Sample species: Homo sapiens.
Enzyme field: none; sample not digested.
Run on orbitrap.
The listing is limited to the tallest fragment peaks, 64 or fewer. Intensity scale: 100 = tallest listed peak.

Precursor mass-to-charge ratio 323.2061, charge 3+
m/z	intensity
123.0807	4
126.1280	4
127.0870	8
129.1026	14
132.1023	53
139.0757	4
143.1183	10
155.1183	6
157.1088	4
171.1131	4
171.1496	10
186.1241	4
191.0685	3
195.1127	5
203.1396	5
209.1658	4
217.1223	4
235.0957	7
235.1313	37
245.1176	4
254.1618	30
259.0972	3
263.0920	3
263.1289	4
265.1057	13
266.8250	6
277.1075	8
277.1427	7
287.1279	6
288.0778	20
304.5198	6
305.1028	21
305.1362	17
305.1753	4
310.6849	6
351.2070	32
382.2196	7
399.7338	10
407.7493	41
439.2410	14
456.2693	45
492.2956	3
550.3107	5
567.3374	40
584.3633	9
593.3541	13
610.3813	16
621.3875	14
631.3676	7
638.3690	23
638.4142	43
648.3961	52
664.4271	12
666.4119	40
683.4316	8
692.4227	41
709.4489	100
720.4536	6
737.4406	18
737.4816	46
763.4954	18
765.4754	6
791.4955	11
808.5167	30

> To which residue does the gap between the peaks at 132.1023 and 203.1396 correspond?
The residue mass of alanine (A) is 71.0371, which matches the gap of 71.0373.

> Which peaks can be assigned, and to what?
132.10  y1
203.14  y2
254.16  b2
382.22  b3
439.24  b4
550.31  b5-17
567.34  b5
638.41  a6
648.40  b6-18
666.41  b6
737.48  a7
765.48  b7

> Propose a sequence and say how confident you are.
RPQGKVVAL
Confidence: secure

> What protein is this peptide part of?
Zinc finger protein 770 (ZNF770, Q6IQ21), residues 679 to 687.

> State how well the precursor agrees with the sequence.
m/z (calc) = 323.2064; error = -1.0 ppm.

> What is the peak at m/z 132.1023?
Assignment for m/z 132.1023: y1, i.e. the last residue (L), charge 1+.

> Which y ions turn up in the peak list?
y1 and y2.